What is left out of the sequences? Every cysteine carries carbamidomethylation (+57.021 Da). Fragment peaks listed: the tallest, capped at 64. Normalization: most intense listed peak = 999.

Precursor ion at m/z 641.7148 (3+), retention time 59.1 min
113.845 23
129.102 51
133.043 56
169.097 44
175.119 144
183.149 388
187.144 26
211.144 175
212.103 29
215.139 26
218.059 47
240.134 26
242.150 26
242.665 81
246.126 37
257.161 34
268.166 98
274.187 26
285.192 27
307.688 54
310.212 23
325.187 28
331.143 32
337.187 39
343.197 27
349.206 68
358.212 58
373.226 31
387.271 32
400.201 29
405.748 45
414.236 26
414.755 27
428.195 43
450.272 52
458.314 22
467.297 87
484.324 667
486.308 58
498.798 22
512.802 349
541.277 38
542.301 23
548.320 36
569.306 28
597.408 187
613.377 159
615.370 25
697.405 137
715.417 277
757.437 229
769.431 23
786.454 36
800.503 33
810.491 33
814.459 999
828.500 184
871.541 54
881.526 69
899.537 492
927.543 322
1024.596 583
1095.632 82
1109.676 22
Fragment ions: 175.12 (y(1)); 274.19 (y(2)); 387.27 (y(3)); 484.32 (y(4)); 242.67 (y(4)²⁺); 597.41 (y(5)); 757.44 (y(6)); 814.46 (y(7)); 927.54 (y(8)); 1024.60 (y(9)); 512.80 (y(9)²⁺); 1095.63 (y(10)); 548.32 (y(10)²⁺); 373.23 (b(3)); 486.31 (b(4)); 307.69 (b(5)²⁺); 715.42 (b(6)); 358.21 (b(6)²⁺); 828.50 (b(7)); 414.76 (b(7)²⁺); 899.54 (b(8)); 450.27 (b(8)²⁺); 498.80 (b(9)²⁺); 1109.68 (b(10)); 257.16 (y(2)-NH3); 467.30 (y(4)-NH3); 697.41 (b(6)-H2O); 349.21 (b(6)-H2O²⁺); 810.49 (b(7)-H2O); 405.75 (b(7)-H2O²⁺); 881.53 (b(8)-H2O); 458.31 (a(4)); 800.50 (a(7)); 871.54 (a(8)); 169.10 (internal AP); 183.15 (internal PL-CO); 187.14 (internal TL-CO); 211.14 (internal PL); 215.14 (internal TL); 218.06 (internal GC); 242.15 (internal IQ); 268.17 (internal PLG); 310.21 (internal PIV); 325.19 (internal IQT-H2O); 331.14 (internal LGC); 343.20 (internal IQT); 414.24 (internal QTLA); 428.20 (internal PLGC); 541.28 (internal PLGCL); 133.04 (immonium C(cam))
Match: KLMIQTLAPLGCLPIVR
Certainty: 0.99
Modifications: only the fixed ones
Calculated mass: 1922.1209 Da
Explained intensity: 92%
Bonds covered: 14 of 16
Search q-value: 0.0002

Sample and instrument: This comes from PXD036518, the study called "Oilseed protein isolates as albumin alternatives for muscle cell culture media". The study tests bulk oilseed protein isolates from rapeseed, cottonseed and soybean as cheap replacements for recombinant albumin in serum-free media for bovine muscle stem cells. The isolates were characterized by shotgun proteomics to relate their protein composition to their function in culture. Experimental condition: organism: Brassica napus; material: rapeseed protein isolate; extract: alkaline extraction, acid precipitation, soluble at pH 7.2, ultrafiltration 3 kDa. The protease here was trypsin. The instrument in this experiment was Orbitrap Exploris 480; ions were fragmented by HCD.